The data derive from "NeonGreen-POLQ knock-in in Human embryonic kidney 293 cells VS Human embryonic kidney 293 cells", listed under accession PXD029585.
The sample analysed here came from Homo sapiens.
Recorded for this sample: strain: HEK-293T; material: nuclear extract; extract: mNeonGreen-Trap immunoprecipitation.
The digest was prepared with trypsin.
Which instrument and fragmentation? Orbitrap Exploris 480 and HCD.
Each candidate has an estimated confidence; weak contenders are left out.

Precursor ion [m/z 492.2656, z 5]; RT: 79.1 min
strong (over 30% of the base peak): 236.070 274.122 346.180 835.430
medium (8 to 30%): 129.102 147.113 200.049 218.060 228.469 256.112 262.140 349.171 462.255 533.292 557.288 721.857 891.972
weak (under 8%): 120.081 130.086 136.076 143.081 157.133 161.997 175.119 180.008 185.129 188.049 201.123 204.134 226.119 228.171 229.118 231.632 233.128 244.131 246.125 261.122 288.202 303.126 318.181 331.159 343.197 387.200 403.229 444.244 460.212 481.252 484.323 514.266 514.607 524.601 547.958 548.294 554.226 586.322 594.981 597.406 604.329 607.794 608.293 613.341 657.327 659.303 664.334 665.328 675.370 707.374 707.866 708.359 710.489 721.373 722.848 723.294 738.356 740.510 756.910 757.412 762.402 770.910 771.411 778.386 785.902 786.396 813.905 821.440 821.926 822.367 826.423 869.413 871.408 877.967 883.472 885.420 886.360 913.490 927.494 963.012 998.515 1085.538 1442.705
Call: VKDLESLFHRSEVELAAALSDK, very high
Modified residues: none; Elemental formula: C108H177N29O36; Theoretical neutral mass: 2456.2911 Da; Share of listed intensity explained: 36%; From protein: Lamin-B2 (LMNB2, Q03252); Protein positions: 149-170; Taxon: Homo sapiens; Neutral mass: 2456.292 Da; Stretches of unproven order: V1-K2, L4-R10, S11-E12
Explained peaks:
120.08,Imm-F
129.10,y(1)-H2O
130.09,y(1)-NH3
147.11,y(1)
228.17,b(2)
231.63,y(4)++
244.13,y(2)-H2O
262.14,y(2)
331.16,y(3)-H2O
343.20,b(3)
349.17,y(3)
444.24,y(4)-H2O
462.26,y(4)
481.25,b(12)+++
533.29,y(5)
557.29,b(14)+++
586.32,y(6)-H2O
594.98,b(15)+++
604.33,y(6)
613.34,b(10)++
675.37,y(7)
721.37,b(12)++
762.40,b(13)-NH3++
770.91,b(13)++
771.41,b(13)++ iso1
826.42,b(14)-H2O++
835.43,b(14)++
891.97,b(15)++
927.49,b(16)++
963.01,b(17)++
Likely also present: SWLLPVIR (2+, m/z 492.30): y(1) 175.12, y(2) 288.20, b(3) 387.20, y(4) 484.32, y(5) 597.41, y(6) 710.49